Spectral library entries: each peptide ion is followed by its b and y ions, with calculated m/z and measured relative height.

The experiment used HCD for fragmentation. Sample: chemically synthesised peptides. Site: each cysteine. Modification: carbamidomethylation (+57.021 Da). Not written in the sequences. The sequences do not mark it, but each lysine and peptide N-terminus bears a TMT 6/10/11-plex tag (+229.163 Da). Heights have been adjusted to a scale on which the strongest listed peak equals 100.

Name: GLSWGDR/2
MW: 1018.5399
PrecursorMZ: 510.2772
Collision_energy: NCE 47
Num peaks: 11
175.119 100 y1
287.192 25 b1
290.146 4 y2
347.167 4 y3
400.276 27 b2
487.308 30 b3
533.247 4 y4
620.279 6 y5
673.387 4 b4
730.409 2 b5
733.363 3 y6

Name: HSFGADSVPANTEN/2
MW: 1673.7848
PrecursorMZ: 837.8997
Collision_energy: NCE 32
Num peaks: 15
133.061 6 y1
262.103 5 y2
363.151 5 y3
367.229 11 b1
454.261 6 b2
466.227 7 b7²⁺
477.194 7 y4
515.761 8 b8²⁺
645.284 92 y6
658.351 6 b4
707.352 5 b12²⁺
844.415 24 b6
931.447 33 b7
1030.516 100 b8
1198.605 6 b10

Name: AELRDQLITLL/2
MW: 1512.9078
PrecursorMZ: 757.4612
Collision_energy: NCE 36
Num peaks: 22
132.102 3 y1
245.186 15 y2
301.207 8 b1
346.234 3 y3
407.735 40 b5²⁺
430.250 20 b2
471.764 25 b6²⁺
528.306 47 b7²⁺
543.334 6 b3
584.848 71 b8²⁺
635.372 100 b9²⁺
691.914 43 b10²⁺
699.435 2 b4
814.462 10 b5
942.521 4 b6
971.588 3 y8
1055.605 12 b7
1084.672 11 y9
1168.689 12 b8
1213.715 4 y10
1269.736 8 b9
1382.820 1 b10

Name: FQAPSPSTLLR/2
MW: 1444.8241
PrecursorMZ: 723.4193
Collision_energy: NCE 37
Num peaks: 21
175.119 85 y1
288.203 7 y2
343.713 1 y6²⁺
377.239 62 b1
401.287 5 y3
435.756 1 y8²⁺
502.335 5 y4
505.297 100 b2
576.334 76 b3
589.367 2 y5
673.387 5 b4
686.420 17 y6
760.419 57 b5
773.452 7 y7
870.504 97 y8
941.541 47 y9
944.504 11 b7
1045.552 22 b8
1069.600 45 y10
1158.636 15 b9
1271.720 21 b10

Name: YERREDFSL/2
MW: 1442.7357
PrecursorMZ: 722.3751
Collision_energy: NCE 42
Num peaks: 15
132.102 8 y1
219.134 15 y2
393.234 27 b1
417.743 34 b4²⁺
461.741 7 y7²⁺
482.264 22 b5²⁺
522.276 49 b2
539.778 100 b6²⁺
613.312 11 b7²⁺
656.828 16 b8²⁺
678.377 15 b3
766.373 14 y6
922.474 8 y7
1051.517 1 y8
1225.616 3 b7

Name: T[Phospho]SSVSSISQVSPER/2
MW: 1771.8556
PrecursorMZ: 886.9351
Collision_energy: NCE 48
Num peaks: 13
175.119 100 y1
304.162 4 y2
401.214 32 y3
411.184 15 b1
488.246 18 y4
585.248 3 b3
587.315 10 y5
715.373 10 y6
802.405 9 y7
915.489 7 y8
1002.521 3 y9
1089.553 5 y10
1362.686 3 y13

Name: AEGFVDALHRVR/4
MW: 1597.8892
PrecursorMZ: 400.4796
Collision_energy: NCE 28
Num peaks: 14
175.119 4 y1
284.177 3 y4²⁺
289.503 1 y7³⁺
301.207 5 b1
322.526 3 y8³⁺
340.719 4 y5²⁺
376.238 40 y6²⁺
430.250 9 b2
433.751 100 y7²⁺
483.286 56 y8²⁺
487.271 44 b3
556.820 3 y9²⁺
585.331 2 y10²⁺
634.340 24 b4

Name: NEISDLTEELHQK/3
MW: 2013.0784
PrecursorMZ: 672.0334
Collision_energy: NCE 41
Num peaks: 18
321.200 23 y3²⁺
344.213 11 b1
376.276 57 y1
377.742 2 y4²⁺
473.256 44 b2
504.334 71 y2
586.340 29 b3
641.393 32 y3
673.372 14 b4
754.477 8 y4
788.399 100 b5
883.520 4 y5
901.483 24 b6
1002.531 11 b7
1012.562 2 y6
1131.573 13 b8
1260.616 15 b9
1373.700 3 b10

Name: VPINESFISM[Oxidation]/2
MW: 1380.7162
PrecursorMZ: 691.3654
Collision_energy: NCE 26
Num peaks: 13
166.053 25 y1
253.085 93 y2
329.239 10 b1
366.169 16 y3
513.238 4 y4
539.375 7 b3
653.418 7 b4
782.461 13 b5
869.493 32 b6
1016.561 87 b7
1053.492 2 y9
1129.646 100 b8
1216.677 20 b9